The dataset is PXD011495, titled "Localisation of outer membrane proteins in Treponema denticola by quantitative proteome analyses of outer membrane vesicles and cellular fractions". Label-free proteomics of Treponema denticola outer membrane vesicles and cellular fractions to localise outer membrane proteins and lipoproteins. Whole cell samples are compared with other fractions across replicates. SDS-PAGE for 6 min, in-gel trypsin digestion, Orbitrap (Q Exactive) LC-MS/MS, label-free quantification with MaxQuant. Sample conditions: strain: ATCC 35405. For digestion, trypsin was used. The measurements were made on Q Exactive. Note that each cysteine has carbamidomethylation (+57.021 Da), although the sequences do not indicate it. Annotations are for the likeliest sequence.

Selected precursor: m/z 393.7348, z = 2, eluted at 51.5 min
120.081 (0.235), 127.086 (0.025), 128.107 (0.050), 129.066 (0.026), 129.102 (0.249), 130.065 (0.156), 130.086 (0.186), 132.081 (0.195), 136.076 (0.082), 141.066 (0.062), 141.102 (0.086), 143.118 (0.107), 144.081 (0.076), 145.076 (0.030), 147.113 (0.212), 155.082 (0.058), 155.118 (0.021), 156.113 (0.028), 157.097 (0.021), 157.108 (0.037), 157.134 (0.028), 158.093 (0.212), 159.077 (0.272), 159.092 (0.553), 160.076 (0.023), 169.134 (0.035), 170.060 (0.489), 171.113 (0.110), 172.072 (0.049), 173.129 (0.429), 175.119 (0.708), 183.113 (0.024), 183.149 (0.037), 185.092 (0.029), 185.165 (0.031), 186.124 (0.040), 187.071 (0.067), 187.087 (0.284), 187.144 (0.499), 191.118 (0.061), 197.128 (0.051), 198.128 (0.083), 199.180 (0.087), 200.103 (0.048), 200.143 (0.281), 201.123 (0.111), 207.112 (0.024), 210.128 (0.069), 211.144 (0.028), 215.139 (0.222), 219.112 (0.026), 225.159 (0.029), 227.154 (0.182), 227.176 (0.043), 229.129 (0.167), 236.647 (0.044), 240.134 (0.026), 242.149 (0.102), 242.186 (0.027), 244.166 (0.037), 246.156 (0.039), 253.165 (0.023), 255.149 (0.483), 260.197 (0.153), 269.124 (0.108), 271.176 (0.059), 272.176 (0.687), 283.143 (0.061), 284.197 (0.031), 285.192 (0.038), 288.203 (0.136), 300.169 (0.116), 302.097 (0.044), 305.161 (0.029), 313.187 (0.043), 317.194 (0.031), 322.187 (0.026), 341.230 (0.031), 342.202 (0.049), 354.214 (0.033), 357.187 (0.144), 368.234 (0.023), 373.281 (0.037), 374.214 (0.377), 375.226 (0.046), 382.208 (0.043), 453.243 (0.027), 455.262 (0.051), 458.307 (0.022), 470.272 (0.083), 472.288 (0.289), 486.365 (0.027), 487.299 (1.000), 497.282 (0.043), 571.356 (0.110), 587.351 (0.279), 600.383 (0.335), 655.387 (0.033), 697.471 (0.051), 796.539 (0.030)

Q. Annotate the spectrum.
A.
mz,ion
175.119,y1
246.156,y2
317.194,y3
374.214,y4
487.299,y5
600.383,y6
300.169,b2
470.272,b4
157.108,y1-H2O
158.093,y1-NH3
229.129,y2-NH3
357.187,y4-NH3
272.176,a2
200.103,internal GAA
242.149,internal IGA
284.197,internal IIG
313.187,internal IGAA
159.092,immonium W

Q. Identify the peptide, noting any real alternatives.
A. WIIGAAR
Conf.: high, 99%

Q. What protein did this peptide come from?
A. Small ribosomal subunit protein uS7 (rpsG, Q73NV4), residues 103 to 109.

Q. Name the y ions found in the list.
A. y1, y2, y3, y4, y5 and y6.

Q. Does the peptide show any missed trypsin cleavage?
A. Zero.

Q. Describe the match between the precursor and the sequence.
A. Taking 393.7347 as the calculated m/z, the error equals +0.3 ppm.